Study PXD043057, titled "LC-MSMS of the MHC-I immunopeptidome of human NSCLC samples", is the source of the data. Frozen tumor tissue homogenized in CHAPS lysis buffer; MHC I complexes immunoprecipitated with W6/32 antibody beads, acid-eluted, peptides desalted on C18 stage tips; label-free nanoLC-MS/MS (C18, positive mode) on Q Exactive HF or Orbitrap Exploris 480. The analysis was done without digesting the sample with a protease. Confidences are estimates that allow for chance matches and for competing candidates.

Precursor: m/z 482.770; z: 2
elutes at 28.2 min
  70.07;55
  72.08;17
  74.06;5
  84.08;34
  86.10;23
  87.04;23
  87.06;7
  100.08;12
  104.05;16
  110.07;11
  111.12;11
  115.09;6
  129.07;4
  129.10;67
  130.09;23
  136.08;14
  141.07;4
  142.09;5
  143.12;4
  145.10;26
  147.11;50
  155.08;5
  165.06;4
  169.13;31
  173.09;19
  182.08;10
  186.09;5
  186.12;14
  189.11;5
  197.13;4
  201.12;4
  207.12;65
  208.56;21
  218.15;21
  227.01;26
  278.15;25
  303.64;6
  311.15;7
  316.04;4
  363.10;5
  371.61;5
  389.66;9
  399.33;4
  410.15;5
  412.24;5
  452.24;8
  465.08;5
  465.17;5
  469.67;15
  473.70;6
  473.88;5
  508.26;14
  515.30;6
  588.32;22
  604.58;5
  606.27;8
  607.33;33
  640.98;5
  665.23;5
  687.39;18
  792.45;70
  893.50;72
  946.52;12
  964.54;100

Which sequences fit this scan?
ATGKVMVMK
Estimated probability: 99%

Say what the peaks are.
72.08 is imm. V, 74.06 is imm. T, 84.08 is imm. K-NH3, 104.05 is imm. M, 129.10 is y1-H2O, 130.09 is y1-NH3, 145.10 is a2, 147.11 is y1, 155.08 is b2-H2O, 173.09 is b2, 278.15 is y2, 508.26 is y4, 588.32 is b6, 607.33 is y5, 687.39 is b7, 792.45 is y7, 893.50 is y8, 964.54 is prec

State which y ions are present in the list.
y1, y2, y4, y5, y7 and y8.

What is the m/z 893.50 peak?
m/z 893.50 is assigned as y8, that is, the last 8 residues (TGKVMVMK), charge 1+.